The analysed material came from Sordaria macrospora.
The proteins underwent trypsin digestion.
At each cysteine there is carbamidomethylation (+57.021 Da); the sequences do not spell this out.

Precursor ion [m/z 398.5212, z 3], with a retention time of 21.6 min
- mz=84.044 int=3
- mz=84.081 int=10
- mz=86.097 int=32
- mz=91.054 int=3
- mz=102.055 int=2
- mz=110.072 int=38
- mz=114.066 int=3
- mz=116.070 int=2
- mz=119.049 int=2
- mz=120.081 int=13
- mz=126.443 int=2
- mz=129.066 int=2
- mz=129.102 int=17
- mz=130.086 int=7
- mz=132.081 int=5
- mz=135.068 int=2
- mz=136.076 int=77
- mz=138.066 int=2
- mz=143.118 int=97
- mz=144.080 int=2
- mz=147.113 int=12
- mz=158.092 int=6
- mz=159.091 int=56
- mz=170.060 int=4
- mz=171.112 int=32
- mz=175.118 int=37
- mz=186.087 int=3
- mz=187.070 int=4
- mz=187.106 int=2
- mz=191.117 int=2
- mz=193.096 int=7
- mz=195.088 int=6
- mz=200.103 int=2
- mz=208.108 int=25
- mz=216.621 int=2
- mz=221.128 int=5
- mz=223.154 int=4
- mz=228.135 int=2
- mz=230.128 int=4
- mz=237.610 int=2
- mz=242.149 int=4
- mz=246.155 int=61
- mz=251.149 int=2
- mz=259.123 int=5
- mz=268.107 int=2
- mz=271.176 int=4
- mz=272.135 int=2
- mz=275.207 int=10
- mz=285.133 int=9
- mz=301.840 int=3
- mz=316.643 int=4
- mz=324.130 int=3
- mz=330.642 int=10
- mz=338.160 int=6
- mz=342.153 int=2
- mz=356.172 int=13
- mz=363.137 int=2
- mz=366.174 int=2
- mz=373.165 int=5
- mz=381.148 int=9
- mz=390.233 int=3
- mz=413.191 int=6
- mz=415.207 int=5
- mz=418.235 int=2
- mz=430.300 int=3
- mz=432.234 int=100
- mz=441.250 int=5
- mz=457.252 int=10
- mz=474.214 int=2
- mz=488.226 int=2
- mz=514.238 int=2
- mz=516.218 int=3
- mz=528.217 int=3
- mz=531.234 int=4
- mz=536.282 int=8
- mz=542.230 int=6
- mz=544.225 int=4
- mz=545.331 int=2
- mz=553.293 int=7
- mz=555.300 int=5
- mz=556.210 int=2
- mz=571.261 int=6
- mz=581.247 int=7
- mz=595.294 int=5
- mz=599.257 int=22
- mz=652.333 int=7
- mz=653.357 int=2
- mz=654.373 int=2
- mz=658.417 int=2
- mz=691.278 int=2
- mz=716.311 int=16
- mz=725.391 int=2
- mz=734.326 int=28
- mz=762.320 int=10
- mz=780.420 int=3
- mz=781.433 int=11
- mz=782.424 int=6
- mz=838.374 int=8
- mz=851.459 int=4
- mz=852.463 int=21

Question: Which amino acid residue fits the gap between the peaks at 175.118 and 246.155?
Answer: Delta = 71.037; match: alanine (A) (residue mass 71.037).

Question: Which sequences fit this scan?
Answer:
* AFHGEGYWAR [near certain]

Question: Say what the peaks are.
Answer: 84.044 Imm-E-H2O | 102.055 Imm-E | 110.072 Imm-H | 120.081 Imm-F | 136.076 Imm-Y | 158.092 y1-NH3 | 159.091 Imm-W | 175.118 y1 | 187.070 internal-GE | 191.117 a2 | 195.088 internal-HG | 208.108 y3-NH3++ | 216.621 y3++ | 246.155 y2 | 285.133 internal-FH | 324.130 internal-HGE | 338.160 b3-H2O | 342.153 internal-FHG | 356.172 b3 | 381.148 internal-HGEG | 413.191 b4 | 415.207 y3-NH3 | 432.234 y3 | 488.226 y8++ | 514.238 a5 | 542.230 b5 | 571.261 a6 | 581.247 b6-H2O | 595.294 y4 | 599.257 b6 | 734.326 a7 | 762.320 b7 | 838.374 y7